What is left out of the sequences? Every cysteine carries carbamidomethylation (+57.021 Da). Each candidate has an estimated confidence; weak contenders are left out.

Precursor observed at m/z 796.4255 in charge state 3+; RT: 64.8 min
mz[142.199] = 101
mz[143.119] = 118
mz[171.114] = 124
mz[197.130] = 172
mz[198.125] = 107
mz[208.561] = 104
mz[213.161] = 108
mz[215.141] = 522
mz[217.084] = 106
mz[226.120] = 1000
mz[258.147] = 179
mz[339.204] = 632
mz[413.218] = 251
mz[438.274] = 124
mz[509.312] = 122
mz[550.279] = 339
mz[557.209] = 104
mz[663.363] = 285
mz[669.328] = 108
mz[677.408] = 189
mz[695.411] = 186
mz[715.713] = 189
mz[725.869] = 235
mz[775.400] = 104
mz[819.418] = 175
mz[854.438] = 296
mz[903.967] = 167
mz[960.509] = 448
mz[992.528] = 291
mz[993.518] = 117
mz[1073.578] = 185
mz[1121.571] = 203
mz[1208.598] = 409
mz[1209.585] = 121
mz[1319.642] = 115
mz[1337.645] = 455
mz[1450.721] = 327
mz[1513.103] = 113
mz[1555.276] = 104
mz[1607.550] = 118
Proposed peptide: ELPQLVASVIESESEILHHEK
How sure: 90%
Elemental formula: C105H171N27O36
Precursor error: +7.0 ppm
Backbone bonds with an ion: 13 of 20
Assignments:
m/z 413.218: y3
m/z 550.279: y4
m/z 663.363: y5
m/z 992.528: y8
m/z 1121.571: y9
m/z 1208.598: y10
m/z 1337.645: y11
m/z 669.328: y11++
m/z 1450.721: y12
m/z 725.869: y12++
m/z 775.400: y13++
m/z 854.438: y15++
m/z 903.967: y16++
m/z 960.509: y17++
m/z 715.713: y19+++
m/z 258.147: y2-H2O
m/z 1319.642: y11-H2O
m/z 215.141: a2
m/z 143.119: internal VA-CO
m/z 171.114: internal VA
m/z 198.125: internal PQ-CO
m/z 213.161: internal LV
m/z 217.084: internal ES
m/z 226.120: internal PQ
m/z 339.204: internal LPQ
m/z 438.274: internal PQLV
m/z 509.312: internal PQLVA

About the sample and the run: Protease: trypsin. Fragment spectra were generated by HCD and measured on Orbitrap Exploris 480.